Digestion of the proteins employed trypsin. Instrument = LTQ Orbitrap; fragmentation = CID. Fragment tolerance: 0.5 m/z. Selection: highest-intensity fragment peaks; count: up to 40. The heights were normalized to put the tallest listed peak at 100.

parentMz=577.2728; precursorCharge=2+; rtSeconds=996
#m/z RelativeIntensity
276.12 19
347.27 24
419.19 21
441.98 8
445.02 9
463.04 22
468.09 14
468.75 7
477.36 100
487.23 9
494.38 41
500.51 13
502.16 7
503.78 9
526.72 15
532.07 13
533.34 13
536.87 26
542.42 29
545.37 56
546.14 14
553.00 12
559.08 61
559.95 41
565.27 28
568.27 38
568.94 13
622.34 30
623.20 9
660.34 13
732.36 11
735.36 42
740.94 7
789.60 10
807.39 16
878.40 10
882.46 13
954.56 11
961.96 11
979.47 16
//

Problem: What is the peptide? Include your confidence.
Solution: AEAM(ox)LQM(ox)ATR
Confidence: secure

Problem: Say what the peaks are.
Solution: y2 at 276.12 | y3 at 347.27 | b4 at 419.19 | y7++ at 441.98 | y8++ at 477.36 | y4 at 494.38 | parent-H2O++ at 568.27 | y5 at 622.34 | y5 M+1 at 623.20 | b6 at 660.34 | y6 at 735.36 | b7 at 807.39 | b8 at 878.40 | y7 at 882.46 | b9 at 979.47

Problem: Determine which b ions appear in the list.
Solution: b4, b6, b7, b8 and b9.

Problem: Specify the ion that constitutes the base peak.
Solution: The ion y8++ accounts for m/z 477.36: the last 8 residues (AMLQMATR), charge 2+.